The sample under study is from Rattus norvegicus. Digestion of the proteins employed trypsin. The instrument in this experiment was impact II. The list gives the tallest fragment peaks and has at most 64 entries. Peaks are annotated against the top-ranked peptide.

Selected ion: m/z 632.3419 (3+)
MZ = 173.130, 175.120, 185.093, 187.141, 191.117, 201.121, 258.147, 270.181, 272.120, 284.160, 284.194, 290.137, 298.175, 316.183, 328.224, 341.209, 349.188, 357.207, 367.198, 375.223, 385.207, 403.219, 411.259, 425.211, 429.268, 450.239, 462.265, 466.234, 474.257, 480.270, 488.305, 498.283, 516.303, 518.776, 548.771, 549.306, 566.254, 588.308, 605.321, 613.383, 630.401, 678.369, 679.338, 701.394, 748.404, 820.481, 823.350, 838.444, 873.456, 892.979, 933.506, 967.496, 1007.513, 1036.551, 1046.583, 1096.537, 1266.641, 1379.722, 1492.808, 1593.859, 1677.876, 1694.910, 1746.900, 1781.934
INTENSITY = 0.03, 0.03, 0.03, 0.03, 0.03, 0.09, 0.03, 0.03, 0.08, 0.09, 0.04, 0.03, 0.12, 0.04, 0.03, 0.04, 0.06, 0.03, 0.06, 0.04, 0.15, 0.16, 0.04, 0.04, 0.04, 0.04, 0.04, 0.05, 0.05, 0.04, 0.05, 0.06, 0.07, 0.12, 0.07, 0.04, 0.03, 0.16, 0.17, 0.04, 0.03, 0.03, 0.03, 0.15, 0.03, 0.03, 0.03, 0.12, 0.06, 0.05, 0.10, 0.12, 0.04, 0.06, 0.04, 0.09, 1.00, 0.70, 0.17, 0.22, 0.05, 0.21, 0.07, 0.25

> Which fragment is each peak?
173.130 (a2); 175.120 (y1); 201.121 (b2); 284.160 (b3-H2O); 290.137 (internal STT); 328.224 (internal TLI); 375.223 (a4); 385.207 (b4-H2O); 403.219 (b4); 429.268 (internal TTLI); 488.305 (a5); 516.303 (b5); 548.771 (y9++); 588.308 (y5); 605.321 (y10++); 701.394 (y6); 838.444 (y7); 967.496 (y8); 1096.537 (y9); 1266.641 (y11); 1379.722 (y12); 1492.808 (b14); 1593.859 (y14); 1677.876 (y15-NH3); 1694.910 (y15); 1781.934 (y16)

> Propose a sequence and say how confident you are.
{"ISTTLIGLEEHLNALDR": "99%"}

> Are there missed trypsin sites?
No.